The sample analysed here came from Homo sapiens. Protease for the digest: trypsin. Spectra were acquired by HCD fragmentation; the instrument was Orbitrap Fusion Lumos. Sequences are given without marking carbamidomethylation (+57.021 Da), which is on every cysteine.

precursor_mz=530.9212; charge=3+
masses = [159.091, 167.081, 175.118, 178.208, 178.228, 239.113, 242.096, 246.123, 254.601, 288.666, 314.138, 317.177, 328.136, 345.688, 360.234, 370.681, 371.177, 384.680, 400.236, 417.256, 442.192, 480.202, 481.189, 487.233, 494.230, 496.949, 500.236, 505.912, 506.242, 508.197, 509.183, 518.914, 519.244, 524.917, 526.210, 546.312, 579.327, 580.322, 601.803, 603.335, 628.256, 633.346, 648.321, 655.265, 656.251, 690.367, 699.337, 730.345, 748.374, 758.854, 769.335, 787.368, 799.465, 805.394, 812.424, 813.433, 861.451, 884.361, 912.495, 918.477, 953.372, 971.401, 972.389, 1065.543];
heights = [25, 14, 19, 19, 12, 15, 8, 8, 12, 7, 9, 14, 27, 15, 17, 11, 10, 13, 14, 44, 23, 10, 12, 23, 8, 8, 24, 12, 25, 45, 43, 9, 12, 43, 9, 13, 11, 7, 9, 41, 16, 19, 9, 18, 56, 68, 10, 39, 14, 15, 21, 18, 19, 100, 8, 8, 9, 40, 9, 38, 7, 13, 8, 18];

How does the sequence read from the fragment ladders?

The precursor, m/z 530.9212 with charge state 3+, has neutral mass 1589.742 Da.

y ladder as read from the C-terminus, with water plus a proton (19.018) as the base:
y1 175.118: +156.100 = R
y(n) 417.256: +242.138 = maybe E + L/I, or K + N; order not shown
y(n) 603.335: +186.079 = W
y(n) 690.367: +87.032 = S
y(n) 805.394: +115.027 = D
y(n) 918.477: +113.083 = L/I
y(n) 1065.543: +147.066 = F
MH+ minus the last y ion: 525.21 = an unresolved gap

Combined: <525.21>FLDSW<242.138>R. These steps give only the mass of each gap. Any L could be I.

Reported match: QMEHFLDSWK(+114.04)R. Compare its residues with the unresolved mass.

QMEH accounts for the 525.21 gap (calc. 525.201).
K(+114.04) accounts for the 242.138 gap (calc. 242.138).
Whole peptide: calculated 1589.741 Da, measured 1589.742.

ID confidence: 99%
Explained peaks: imm W 159.091, y1 175.118, b2-H2O 242.096, b4-H2O^2+ 254.601, b5-H2O^2+ 328.136, y4^2+ 345.688, b6-H2O^2+ 384.680, y2 417.256, b7-H2O^2+ 442.192, b4-H2O 508.197, b4-NH3 509.183, precursor-H2O^3+ 524.917, b4 526.210, y8^2+ 601.803, y3 603.335, b5-H2O 655.265, b5-NH3 656.251, y4 690.367, b6-NH3 769.335, y5 805.394, b7-NH3 884.361, y6 918.477, y7 1065.543